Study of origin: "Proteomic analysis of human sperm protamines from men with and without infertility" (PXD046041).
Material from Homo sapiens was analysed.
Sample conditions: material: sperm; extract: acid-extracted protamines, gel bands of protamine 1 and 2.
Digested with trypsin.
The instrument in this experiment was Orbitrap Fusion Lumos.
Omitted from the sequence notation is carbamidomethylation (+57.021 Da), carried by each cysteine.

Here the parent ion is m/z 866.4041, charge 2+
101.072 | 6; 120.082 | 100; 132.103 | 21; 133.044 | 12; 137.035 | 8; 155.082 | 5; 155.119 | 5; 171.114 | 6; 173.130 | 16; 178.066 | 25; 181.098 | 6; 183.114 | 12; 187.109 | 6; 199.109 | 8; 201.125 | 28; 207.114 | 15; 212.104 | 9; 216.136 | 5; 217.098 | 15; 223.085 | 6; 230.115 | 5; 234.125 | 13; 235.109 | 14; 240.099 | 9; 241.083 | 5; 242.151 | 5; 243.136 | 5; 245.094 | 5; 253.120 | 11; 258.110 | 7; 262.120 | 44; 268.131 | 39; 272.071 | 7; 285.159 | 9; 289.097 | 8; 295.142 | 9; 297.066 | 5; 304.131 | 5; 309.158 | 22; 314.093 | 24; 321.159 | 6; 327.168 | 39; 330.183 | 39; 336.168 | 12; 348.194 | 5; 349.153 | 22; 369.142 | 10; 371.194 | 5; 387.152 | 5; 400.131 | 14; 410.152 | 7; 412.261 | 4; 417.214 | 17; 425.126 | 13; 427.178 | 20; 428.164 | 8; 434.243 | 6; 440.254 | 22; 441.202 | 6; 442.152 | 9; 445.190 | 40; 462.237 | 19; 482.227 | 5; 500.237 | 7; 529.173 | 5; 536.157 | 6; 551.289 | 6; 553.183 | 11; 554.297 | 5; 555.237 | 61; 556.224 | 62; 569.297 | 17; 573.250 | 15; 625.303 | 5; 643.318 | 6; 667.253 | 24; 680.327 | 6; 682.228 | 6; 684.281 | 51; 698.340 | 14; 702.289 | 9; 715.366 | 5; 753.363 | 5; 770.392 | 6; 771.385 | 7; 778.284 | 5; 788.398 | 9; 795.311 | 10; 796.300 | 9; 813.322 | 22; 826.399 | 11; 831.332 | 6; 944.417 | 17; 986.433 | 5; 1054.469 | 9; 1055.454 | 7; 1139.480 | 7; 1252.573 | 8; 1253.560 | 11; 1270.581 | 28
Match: LSFNPTQLEEQCH(+15.99)I
Confidence in the match: 90%
PTMs: oxidation on H13 | Theoretical neutral mass: 1730.7934 Da | Error: +0.2 ppm | Explained intensity: 59% | From protein: Beta-lactoglobulin (LGB, P02754) | Residues: 165-178 | Observed mass: 1730.794 Da | Order not shown by the fragments: L1-S2, P5-Q7
Peaks accounted for:
- 101.072: Imm-Q
- 120.082: Imm-F
- 132.103: y1
- 133.044: Imm-C(cam)
- 173.130: a2
- 183.114: b2-H2O
- 201.125: b2
- 285.159: y2
- 309.158: PTQ-H2O internal
- 327.168: PTQ internal
- 330.183: b3-H2O
- 348.194: b3
- 349.153: SFN internal
- 369.142: EEQ-H2O internal
- 371.194: QLE internal
- 387.152: EEQ internal
- 427.178: y3-H2O
- 434.243: a4
- 440.254: PTQL internal
- 442.152: QCH(+15.99) internal
- 445.190: y3
- 462.237: b4
- 500.237: QLEE internal
- 555.237: y4-H2O
- 556.224: y4-NH3
- 569.297: PTQLE internal
- 573.250: y4
- 643.318: b6-NH3
- 684.281: y5-H2O
- 698.340: PTQLEE internal
- 702.289: y5
- 770.392: b7-H2O
- 788.398: b7
- 813.322: y6-H2O
- 831.332: y6
- 944.417: y7
- 1054.469: y8-H2O
- 1055.454: y8-NH3
- 1252.573: y10-H2O
- 1253.560: y10-NH3
- 1270.581: y10